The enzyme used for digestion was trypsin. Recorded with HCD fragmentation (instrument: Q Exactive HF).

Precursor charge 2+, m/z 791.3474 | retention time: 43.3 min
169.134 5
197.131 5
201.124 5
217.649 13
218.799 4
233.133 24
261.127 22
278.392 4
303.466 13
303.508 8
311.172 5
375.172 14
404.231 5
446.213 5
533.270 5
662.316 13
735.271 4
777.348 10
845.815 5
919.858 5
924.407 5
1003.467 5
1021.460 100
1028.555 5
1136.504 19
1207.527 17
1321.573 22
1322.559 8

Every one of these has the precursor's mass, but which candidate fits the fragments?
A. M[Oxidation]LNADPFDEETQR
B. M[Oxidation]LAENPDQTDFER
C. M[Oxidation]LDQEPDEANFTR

Select A (M[Oxidation]LNADPFDEETQR). Ion types: b and y; matched: 12 for A, 2 for B and 2 for C.

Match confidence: very strong
Identified fragments:
197.131 b2-CH4SO+
233.133 a2+
261.127 b2+
311.172 b3-CH4SO+
375.172 b3+
404.231 y3+
446.213 b4+
533.270 y4+
662.316 y5+
777.348 y6+
924.407 y7+
1003.467 y8-H2O+
1021.460 y8+
1136.504 y9+
1207.527 y10+
1321.573 y11+